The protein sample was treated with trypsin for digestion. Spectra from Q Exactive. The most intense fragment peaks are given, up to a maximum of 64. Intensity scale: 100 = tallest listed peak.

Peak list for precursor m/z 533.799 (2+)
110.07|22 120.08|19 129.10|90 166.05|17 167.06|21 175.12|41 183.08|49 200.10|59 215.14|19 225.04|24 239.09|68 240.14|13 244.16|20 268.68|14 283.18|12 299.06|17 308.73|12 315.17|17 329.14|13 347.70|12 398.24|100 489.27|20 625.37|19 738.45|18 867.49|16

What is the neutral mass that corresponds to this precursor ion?
1065.583 Da, the result of (m/z minus 1.00728) times 2.

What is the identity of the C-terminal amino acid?
K (lysine).

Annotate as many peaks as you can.
  244.16 y2
  398.24 y4
  625.37 y6
  738.45 y7
  867.49 y8
  200.10 b2
  329.14 b3
  129.10 y1-18
  283.18 y3-18
  489.27 y9-18(2+)
  183.08 b2-17

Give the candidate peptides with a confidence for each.
AQEIINPGPK
Probability: 99%

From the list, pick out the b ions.
b2 and b3.